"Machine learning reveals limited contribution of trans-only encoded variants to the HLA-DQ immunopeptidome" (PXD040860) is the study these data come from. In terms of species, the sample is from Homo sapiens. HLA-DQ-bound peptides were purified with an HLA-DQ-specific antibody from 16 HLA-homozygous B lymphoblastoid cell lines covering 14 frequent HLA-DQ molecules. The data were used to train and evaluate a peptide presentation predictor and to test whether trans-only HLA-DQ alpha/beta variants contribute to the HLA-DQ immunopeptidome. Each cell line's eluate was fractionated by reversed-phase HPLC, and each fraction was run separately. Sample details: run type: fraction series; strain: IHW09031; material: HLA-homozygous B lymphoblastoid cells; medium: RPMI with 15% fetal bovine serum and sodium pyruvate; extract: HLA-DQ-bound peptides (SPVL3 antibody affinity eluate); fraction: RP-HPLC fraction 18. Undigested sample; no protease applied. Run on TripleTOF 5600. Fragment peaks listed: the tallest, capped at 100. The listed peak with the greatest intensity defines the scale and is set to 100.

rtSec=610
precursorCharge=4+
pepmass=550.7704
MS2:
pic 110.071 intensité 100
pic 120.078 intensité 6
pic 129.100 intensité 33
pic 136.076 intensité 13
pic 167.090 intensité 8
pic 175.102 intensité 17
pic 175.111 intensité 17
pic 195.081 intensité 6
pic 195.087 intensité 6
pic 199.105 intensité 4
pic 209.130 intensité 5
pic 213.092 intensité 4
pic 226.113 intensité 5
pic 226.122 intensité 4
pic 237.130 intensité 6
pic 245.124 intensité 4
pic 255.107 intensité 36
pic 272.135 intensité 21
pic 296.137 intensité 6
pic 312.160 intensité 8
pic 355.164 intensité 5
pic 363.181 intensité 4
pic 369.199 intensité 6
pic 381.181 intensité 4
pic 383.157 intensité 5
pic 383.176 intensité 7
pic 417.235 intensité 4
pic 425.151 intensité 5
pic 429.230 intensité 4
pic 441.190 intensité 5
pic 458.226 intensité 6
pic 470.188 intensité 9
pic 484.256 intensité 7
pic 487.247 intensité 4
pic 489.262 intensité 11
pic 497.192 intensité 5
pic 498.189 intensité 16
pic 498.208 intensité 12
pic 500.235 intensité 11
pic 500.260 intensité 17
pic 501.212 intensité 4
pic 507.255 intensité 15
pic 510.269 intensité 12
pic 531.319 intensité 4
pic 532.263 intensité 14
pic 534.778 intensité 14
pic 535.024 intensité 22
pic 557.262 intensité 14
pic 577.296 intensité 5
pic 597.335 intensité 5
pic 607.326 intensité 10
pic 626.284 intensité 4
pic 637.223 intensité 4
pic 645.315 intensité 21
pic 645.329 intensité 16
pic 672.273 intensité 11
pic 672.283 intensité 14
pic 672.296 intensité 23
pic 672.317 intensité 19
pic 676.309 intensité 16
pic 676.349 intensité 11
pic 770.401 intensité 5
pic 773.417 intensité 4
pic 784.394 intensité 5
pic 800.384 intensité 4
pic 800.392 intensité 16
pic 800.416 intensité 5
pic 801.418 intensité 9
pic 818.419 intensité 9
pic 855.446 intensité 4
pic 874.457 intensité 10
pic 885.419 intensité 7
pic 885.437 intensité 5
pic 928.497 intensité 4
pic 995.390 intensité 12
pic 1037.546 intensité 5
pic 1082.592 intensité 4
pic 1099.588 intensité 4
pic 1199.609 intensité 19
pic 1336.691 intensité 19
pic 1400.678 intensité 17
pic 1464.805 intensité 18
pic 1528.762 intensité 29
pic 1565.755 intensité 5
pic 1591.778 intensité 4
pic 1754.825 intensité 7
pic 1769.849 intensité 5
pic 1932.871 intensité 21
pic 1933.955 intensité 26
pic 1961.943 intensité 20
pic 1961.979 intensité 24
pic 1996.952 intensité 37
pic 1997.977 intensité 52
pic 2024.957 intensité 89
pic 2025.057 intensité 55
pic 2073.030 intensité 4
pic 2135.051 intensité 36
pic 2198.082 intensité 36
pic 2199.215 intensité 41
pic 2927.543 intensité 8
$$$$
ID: DRPFERTITM(ox)HKDSTGHVG, probability 0.98
Chemical formula: C92H146N30O31S
Intensity explained: 33%
Stretches of unproven order: D1-R2, F4-E5, T7-H11, S14-G16, V18-G19
Labelled peaks: immonium H (110.071), immonium F (120.078), y2 (175.111), b2-NH3 (255.107), b2 (272.135), int. TGH (296.137), y3 (312.160), b3 (369.199), b12+++ (510.269), p-CH4SO++++ (534.778), p-CH4SO++++ 13C (535.024), y6 (557.262), b5 (645.315), y7 (672.296), a6 (773.417), b6-NH3 (784.394), y8 (800.392), b6 (801.418), b7-NH3 (885.419), b9-NH3 (1099.588), b10-CH4SO (1199.609), b11-CH4SO (1336.691), b11 (1400.678), b12 (1528.762), b17-CH4SO (1961.979)